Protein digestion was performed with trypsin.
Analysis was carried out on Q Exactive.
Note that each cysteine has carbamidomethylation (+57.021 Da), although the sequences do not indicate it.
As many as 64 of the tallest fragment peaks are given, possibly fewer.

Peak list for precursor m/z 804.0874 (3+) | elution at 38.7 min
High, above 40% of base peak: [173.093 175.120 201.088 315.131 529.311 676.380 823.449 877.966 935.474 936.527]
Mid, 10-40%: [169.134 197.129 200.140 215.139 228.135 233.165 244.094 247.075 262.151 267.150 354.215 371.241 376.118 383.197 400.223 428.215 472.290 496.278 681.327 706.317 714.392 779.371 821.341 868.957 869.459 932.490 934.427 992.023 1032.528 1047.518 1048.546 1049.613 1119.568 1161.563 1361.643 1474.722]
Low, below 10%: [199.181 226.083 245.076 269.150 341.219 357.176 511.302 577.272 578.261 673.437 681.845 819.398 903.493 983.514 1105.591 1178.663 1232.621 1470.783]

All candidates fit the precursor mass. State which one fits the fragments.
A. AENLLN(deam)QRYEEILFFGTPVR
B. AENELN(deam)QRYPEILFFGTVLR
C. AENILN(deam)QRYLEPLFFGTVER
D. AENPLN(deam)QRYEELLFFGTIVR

AENLLN(deam)QRYEEILFFGTPVR, candidate A. Matched ions (b and y): 19 for A, 5 for B, 10 for C and 5 for D.

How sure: 99%
Assigned peaks:
m/z 175.120: y1 +R
m/z 371.241: y3 +PV
m/z 472.290: y4 +T
m/z 529.311: y5 +G
m/z 676.380: y6 +F
m/z 823.449: y7 +F
m/z 936.527: y8 +L
m/z 1049.613: y9 +I
m/z 1178.663: y10 +E
m/z 877.966: y14^2
m/z 935.474: y15^2 +N(deam)
m/z 992.023: y16^2 +L
m/z 1105.591: y18^2 +NL
m/z 201.088: b2 +AE
m/z 315.131: b3 +N
m/z 428.215: b4 +L
m/z 1361.643: b11
m/z 681.327: b11^2
m/z 1474.722: b12 +I
m/z 354.215: y3-17
m/z 228.135: y4-17^2
m/z 511.302: y5-18
m/z 868.957: y14-18^2
m/z 869.459: y14-17^2
m/z 983.514: y16-17^2
m/z 173.093: a2
m/z 400.223: a4
m/z 169.134: internal-PV-28
m/z 197.129: internal-PV
m/z 226.083: internal-EN-18
m/z 244.094: internal-EN
m/z 341.219: internal-NLL
m/z 357.176: internal-ENL
m/z 577.272: internal-QRYE
m/z 578.261: internal-RYEE